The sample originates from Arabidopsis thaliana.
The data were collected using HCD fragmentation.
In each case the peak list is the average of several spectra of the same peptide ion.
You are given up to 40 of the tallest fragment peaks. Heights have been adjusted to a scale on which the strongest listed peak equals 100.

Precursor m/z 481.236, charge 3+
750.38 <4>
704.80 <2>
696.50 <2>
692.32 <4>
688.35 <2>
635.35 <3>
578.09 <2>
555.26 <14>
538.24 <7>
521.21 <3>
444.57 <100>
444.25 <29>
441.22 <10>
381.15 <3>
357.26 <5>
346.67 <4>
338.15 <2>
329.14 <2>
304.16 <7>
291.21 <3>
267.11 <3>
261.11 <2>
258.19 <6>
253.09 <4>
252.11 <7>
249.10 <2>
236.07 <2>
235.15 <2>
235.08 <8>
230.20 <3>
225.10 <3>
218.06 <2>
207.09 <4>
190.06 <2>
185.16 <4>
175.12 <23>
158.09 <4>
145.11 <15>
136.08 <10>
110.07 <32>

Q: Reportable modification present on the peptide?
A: Yes, the following: an iTRAQ 4-plex tag on the N-terminus.

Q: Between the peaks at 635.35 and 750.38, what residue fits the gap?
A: The observed gap, 115.03, agrees with the residue mass of aspartate (D), 115.03.

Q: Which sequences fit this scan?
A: [iTRAQ4plex]-IVYDDHNHER
Estimated confidence: near certain, 99%
Alternative assignments: n/a

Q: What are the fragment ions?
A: 110.07 -> immonium H | 136.08 -> immonium Y | 145.11 -> intact tag | 158.09 -> y1-NH3 | 175.12 -> y1 | 225.10 -> internal DH-CO | 230.20 -> a1 | 249.10 -> internal HE-H2O | 252.11 -> internal HN | 253.09 -> internal DH | 258.19 -> b1 | 267.11 -> internal HE | 304.16 -> y2 | 338.15 -> y5-NH3++ | 346.67 -> y5++ | 357.26 -> b2 | 381.15 -> internal NHE | 441.22 -> y3 | 538.24 -> y4-NH3 | 555.26 -> y4 | 635.35 -> b4 | 692.32 -> y5 | 750.38 -> b5

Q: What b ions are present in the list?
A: b1, b2, b4 and b5.